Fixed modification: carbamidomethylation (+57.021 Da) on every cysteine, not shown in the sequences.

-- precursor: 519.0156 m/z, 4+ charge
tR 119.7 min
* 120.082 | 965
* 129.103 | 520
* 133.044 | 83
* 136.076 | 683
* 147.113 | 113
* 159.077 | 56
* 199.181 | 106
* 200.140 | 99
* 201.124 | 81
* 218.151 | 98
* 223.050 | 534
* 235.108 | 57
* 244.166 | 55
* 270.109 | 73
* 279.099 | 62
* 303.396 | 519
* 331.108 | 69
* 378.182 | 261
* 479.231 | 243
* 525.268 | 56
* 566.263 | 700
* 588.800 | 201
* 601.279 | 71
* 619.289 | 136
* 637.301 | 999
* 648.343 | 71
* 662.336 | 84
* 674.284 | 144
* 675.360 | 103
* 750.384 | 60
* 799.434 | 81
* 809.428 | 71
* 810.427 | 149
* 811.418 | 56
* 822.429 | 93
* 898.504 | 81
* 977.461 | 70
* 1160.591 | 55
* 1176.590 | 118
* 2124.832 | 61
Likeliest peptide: AKDLNKEVYDFLASTCAK
Confidence: 99%
Alternative assignments: none
Calculated monoisotopic mass: 2072.0248 Da
Error: +4.1 ppm
Cleavages seen: 11 of 17
Species: Drosophila melanogaster
Neutral mass: 2072.033 Da
Residues whose order the peaks leave open: A1-K2, D3-E7, Y9-D10
Annotated peaks: y1 = 147.11; y2 = 218.15; y3 = 378.18; y4 = 479.23; y5 = 566.26; y6 = 637.30; y7 = 750.38; b2 = 200.14; b7 = 799.43; b8 = 898.50; b10 = 1176.59; b10++ = 588.80; b11++ = 662.34; y1-H2O = 129.10; y2-NH3 = 201.12; b5-NH3 = 525.27; internal AS = 159.08; internal YD = 279.10; Imm-F = 120.08; Imm-C(cam) = 133.04; Imm-Y = 136.08

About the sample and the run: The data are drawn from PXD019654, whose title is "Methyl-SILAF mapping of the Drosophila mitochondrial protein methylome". The biological source of the sample is Drosophila melanogaster. The digest was prepared with trypsin. Acquired with HCD fragmentation.